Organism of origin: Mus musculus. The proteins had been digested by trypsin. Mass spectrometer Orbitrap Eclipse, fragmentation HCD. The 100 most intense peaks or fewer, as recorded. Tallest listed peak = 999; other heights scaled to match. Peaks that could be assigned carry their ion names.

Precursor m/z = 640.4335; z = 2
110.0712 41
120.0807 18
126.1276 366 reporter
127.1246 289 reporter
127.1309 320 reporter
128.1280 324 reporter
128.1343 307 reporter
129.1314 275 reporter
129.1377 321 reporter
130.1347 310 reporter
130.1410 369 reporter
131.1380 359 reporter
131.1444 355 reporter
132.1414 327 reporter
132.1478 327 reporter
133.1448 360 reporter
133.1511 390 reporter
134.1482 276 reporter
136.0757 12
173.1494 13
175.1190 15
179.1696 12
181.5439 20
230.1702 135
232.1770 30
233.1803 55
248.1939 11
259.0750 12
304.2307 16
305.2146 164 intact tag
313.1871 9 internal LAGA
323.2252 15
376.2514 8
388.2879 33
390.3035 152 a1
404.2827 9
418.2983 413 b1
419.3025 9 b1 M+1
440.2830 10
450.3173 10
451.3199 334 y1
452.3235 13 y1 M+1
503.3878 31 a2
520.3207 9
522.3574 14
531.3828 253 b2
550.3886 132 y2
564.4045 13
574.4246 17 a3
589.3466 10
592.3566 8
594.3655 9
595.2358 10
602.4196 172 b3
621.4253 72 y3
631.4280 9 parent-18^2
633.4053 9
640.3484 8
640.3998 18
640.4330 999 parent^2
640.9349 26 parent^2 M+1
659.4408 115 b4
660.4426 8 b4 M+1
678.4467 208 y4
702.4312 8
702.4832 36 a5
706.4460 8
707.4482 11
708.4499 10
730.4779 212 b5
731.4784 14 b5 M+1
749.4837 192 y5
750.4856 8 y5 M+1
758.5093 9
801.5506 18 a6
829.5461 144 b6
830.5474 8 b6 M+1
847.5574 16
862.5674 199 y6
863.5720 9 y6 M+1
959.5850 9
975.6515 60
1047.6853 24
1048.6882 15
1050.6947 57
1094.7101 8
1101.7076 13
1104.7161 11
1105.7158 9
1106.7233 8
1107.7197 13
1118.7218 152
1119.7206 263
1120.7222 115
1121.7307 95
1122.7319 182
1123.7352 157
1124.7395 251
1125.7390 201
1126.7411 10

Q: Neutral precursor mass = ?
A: Neutral mass: 1278.852 Da; formula: (m/z − 1.00728) × 2.

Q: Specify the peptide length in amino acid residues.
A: Residues: 7.

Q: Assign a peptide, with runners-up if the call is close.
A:
1. [+304.2071]-LLAGAVK[+304.2071], 0.99

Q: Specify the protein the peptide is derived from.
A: PSME3-interacting protein (Psme3ip1, Q91WE2), residues 151 to 157.

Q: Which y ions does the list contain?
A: y1, y2, y3, y4, y5 and y6.

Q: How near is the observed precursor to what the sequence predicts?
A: Using the theoretical m/z of 640.4333, one obtains an error of +0.3 ppm.